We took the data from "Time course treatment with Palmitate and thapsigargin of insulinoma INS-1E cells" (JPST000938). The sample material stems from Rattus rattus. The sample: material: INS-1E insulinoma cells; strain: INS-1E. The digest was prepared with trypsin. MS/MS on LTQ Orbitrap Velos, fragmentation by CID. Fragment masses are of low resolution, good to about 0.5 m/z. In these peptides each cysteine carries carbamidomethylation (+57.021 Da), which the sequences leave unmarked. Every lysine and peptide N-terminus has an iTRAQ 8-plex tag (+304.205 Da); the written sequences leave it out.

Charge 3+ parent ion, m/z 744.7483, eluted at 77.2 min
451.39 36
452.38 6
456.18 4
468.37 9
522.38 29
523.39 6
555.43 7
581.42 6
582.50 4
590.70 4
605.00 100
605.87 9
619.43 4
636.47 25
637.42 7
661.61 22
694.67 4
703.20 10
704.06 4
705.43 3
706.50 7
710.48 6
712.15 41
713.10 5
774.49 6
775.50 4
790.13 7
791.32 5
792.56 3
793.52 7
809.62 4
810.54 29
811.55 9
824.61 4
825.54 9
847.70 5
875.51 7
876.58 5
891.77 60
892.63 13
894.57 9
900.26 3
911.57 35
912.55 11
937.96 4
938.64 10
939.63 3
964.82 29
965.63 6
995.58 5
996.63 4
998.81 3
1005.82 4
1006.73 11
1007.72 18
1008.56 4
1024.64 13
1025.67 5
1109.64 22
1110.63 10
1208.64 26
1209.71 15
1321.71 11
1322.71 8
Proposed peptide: YLEDLGNVLTSSNAK
Certainty: very high
Mods: only the fixed ones | Chemical formula: C84[13C]14H162N24[15N]2O32 | Error: -1.3 ppm | Matched intensity: 77% | Bonds covered: 13 of 14 | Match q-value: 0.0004 | Protein: Acyl-CoA-binding domain-containing protein 5 (Acbd5, A0A8I6AH07) | Protein positions: 173-187 | Precursor neutral mass: 2231.223 Da | Order taken from the database: none
Fragment ions: 451.39 is y1; 522.38 is y2; 636.47 is y3; 810.54 is y5; 911.57 is y6; 1024.64 is y7; 468.37 is b1; 581.42 is b2; 710.48 is b3; 825.54 is b4; 938.64 is b5; 995.58 is b6; 1109.64 is b7; 555.43 is b7^2; 1208.64 is b8; 605.00 is b8^2; 1321.71 is b9; 661.61 is b9^2; 712.15 is b10^2; 891.77 is b14^2; 705.43 is y4-18; 706.50 is y4-17; 793.52 is y5-17; 894.57 is y6-17; 703.20 is b10-18^2; 452.38 is y1 isotope; 523.39 is y2 isotope; 637.42 is y3 isotope; 811.55 is y5 isotope; 912.55 is y6 isotope; 939.63 is b5 isotope; 996.63 is b6 isotope; 1025.67 is y7 isotope; 1110.63 is b7 isotope; 1209.71 is b8 isotope; 1322.71 is b9 isotope